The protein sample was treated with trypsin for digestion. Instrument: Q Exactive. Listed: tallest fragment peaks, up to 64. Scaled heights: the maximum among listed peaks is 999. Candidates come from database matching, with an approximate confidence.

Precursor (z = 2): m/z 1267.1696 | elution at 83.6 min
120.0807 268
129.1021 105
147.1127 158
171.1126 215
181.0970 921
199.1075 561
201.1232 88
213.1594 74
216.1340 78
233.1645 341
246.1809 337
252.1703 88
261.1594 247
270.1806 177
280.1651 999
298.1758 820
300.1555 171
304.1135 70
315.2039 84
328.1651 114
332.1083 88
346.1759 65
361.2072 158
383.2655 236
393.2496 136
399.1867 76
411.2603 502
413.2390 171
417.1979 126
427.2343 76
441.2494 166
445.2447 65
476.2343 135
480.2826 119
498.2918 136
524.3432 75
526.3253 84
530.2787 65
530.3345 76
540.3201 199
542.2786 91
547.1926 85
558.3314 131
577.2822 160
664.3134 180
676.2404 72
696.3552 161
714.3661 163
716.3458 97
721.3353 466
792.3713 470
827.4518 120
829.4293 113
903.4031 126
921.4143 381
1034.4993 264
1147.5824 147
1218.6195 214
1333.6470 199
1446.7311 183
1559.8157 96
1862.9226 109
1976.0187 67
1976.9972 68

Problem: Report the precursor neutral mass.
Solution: 2532.325 Da, calculated as (m/z − 1.00728) × 2.

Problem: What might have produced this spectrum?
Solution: LFPTVLSSEILDALIEAGSTDDVK, 99%

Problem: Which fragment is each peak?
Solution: 120.08: imm. F, 129.10: y1-H2O, 147.11: y1, 171.11: internal-PT-CO, 181.10: internal-PT-H2O, 199.11: internal-PT, 201.12: internal-TV, 213.16: internal-VL, 233.16: a2, 246.18: y2, 261.16: b2, 280.17: internal-PTV-H2O, 298.18: internal-PTV, 300.16: internal-LDA, 304.11: internal-SSE, 328.17: internal-FPT-H2O, 332.11: internal-TDD, 346.18: internal-FPT, 361.21: y3, 411.26: internal-PTVL, 413.24: internal-ILDA, 417.20: internal-LSSE, 441.25: b4-H2O, 445.24: internal-FPTV, 476.23: y4, 498.29: internal-PTVLS, 530.33: a5, 540.32: b5-H2O, 558.33: b5, 577.28: y5, 664.31: y6, 721.34: y7, 792.37: y8, 903.40: y9-H2O, 921.41: y9, 1034.50: y10, 1147.58: y11, 1218.62: y12, 1333.65: y13, 1446.73: y14, 1559.82: y15, 1862.92: y18, 1976.02: y19